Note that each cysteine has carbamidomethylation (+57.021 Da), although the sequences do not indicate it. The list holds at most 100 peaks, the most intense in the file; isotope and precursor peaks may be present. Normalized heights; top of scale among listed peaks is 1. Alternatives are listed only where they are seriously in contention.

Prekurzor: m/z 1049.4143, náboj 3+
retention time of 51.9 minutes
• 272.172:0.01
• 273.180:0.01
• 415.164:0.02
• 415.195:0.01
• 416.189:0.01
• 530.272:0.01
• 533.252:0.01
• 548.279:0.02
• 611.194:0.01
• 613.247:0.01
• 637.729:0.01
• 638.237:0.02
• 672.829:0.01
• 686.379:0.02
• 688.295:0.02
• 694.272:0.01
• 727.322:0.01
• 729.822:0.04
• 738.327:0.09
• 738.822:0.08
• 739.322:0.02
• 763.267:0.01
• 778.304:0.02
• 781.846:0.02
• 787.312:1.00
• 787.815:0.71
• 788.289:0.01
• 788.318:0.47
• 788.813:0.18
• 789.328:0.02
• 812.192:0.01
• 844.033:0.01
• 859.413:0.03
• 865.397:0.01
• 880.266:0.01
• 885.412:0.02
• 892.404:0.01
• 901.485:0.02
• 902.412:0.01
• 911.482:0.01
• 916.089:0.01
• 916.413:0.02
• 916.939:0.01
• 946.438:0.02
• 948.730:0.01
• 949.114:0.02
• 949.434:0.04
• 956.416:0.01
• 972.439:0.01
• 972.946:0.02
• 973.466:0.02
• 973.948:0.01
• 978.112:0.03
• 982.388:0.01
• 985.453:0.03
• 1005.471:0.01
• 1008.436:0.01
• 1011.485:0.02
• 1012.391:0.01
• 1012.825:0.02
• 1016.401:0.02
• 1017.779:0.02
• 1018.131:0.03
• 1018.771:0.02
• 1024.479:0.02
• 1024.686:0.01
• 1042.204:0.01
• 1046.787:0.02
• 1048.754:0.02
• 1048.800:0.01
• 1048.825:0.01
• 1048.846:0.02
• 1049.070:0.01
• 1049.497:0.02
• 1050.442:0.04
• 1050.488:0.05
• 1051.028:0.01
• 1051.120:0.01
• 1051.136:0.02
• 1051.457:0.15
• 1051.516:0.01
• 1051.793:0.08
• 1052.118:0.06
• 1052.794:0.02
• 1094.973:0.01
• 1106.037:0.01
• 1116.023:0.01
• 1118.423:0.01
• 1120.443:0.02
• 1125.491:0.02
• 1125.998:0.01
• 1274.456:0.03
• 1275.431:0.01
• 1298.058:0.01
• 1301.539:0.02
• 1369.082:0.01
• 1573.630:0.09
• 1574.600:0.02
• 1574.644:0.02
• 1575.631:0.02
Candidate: no peptide assigned
Precursor neutral mass: 3145.221 Da

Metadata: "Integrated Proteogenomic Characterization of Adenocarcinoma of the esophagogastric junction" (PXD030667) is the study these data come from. The sample was sourced from Homo sapiens. Digestion enzyme: trypsin. The instrument used was autoflex.